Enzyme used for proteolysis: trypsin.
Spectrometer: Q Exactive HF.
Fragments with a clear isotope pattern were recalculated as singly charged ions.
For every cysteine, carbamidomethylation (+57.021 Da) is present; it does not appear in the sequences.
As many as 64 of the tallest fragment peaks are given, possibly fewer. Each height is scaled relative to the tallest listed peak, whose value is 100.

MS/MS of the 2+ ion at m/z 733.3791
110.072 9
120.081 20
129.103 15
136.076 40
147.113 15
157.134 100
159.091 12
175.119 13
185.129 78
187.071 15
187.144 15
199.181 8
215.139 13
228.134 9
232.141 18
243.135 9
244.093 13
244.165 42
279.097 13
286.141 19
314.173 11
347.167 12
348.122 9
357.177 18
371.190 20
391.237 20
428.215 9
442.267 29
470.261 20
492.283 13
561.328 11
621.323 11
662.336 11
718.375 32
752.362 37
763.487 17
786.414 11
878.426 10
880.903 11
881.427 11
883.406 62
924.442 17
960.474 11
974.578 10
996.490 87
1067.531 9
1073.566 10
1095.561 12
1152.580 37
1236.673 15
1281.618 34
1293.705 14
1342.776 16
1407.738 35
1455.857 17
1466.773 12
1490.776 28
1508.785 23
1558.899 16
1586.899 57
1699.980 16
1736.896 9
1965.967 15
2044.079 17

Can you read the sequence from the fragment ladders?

With a charge of 2+, the precursor at m/z 733.3791 amounts to 1464.744 Da as a neutral molecule.

For the y series, read from the C-terminus and start from water plus a proton (19.018):
y1 147.113: +128.095 = K
y2 244.165: +97.052 = P
y3 391.237: +147.072 = F
y4 492.283: +101.046 = T
y5 621.323: +129.040 = E
y6 752.362: +131.039 = M
y7 883.406: +131.044 = M
y8 996.490: +113.084 = L/I
y9 1095.561: +99.071 = V
y10 1152.580: +57.019 = G
y11 1281.618: +129.038 = E
From the final y ion to the whole peptide (MH+): 184.13 = a gap consistent with A + L/I

b series | from N-terminus | start H+ (1.007):
b2 185.129: +184.122 = a gap consistent with A + L/I
b3 314.173: +129.044 = E
b4 371.190: +57.017 = G
b5 470.261: +99.071 = V

Result: (184.122 Da)EGVLMMETFPK, incomplete where a mass is shown. I and L are not distinguished.

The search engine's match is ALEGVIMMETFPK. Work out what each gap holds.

184.122: AL, 184.121 by calculation
Whole peptide: calculated 1464.736 Da, measured 1464.744.

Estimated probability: 90%
Matched peaks: y(1)+ = 147.113 | y(2)+ = 244.165 | y(3)+ = 391.237 | y(4)+ = 492.283 | y(5)+ = 621.323 | y(6)+ = 752.362 | y(7)+ = 883.406 | y(8)+ = 996.490 | y(9)+ = 1095.561 | y(10)+ = 1152.580 | y(11)+ = 1281.618 | b(2)+ = 185.129 | b(3)+ = 314.173 | b(4)+ = 371.190 | b(5)+ = 470.261 | y(1)-H2O+ = 129.103 | a(2)+ = 157.134 | a(5)+ = 442.267 | int EG = 187.071 | int LE-CO = 215.139 | int LE = 243.135 | int EGV = 286.141 | immonium F = 120.081